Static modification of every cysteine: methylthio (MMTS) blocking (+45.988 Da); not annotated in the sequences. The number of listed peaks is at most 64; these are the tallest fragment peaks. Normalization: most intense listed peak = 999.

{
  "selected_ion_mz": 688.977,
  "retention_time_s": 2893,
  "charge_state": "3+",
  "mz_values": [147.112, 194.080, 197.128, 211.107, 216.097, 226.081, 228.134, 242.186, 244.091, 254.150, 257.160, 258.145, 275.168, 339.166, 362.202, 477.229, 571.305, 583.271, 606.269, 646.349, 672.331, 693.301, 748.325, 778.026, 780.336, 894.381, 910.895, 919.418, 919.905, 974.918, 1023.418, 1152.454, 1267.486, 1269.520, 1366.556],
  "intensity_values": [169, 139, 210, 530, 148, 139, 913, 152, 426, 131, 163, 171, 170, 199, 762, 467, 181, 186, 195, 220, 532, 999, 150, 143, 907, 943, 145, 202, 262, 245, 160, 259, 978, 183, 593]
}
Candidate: VQDDLKVDEENSSEDSQK, probability 99%
Mods: none
Molecular formula: C82H133N23O39
Monoisotopic mass: 2063.9131 Da
Intensity explained: 76%
Bond coverage: 13 of 17
Species: Saccharomyces cerevisiae
Observed mass: 2063.909 Da
Ions assigned: {"y6": 693.301, "y11": 1267.486, "y8": 894.381, "b2": 228.134, "y7": 780.336, "y3": 362.202, "y12": 1366.556, "b2-17": 211.107, "y4": 477.229, "int. QD": 244.091, "y10": 1152.454, "y17-17^2+": 974.918, "y5": 606.269, "y2-17": 258.145, "y2": 275.168, "y1": 147.112, "y2-18": 257.160, "y9": 1023.418, "int. LK": 242.186, "int. SQ": 216.097}

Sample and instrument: The origin of the sample is Saccharomyces cerevisiae. Sample conditions: material: whole cell lysate, affinity pulldown eluate; medium: YPD; time: mid-exponential phase. Digestion protease: trypsin. What were the spectra measured on? Q Exactive.